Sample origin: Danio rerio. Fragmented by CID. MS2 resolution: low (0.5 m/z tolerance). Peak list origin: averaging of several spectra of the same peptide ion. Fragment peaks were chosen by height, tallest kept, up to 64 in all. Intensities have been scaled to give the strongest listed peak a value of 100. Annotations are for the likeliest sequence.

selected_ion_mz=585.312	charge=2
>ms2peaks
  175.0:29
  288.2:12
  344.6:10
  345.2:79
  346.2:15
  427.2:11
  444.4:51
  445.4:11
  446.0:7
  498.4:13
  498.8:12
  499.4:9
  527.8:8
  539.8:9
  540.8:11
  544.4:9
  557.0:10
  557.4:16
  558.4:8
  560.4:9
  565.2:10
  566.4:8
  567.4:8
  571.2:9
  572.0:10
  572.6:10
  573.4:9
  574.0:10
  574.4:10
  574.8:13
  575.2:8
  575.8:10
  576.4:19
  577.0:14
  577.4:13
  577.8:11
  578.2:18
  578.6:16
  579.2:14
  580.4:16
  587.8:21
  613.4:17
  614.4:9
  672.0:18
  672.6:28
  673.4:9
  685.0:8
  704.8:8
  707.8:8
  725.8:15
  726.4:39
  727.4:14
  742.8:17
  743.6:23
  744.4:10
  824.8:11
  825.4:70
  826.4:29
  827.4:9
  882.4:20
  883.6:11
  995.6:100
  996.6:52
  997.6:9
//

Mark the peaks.
175.0 is y1 | 288.2 is y2 | 345.2 is y3 | 444.4 is y4 | 557.4 is y5 | 672.6 is y6 | 743.6 is y7 | 427.2 is b4 | 498.4 is b5 | 613.4 is b6 | 726.4 is b7 | 825.4 is b8 | 882.4 is b9 | 995.6 is b10 | 576.4 is precursor-H2O++ | 445.4 is y4 13C | 558.4 is y5 13C | 673.4 is y6 13C | 727.4 is b7 13C | 744.4 is y7 13C | 826.4 is b8 13C | 883.6 is b9 13C | 996.6 is b10 13C

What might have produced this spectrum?
Q[Gln->pyro-Glu]SVEADIVGLR
Probability correct: 99%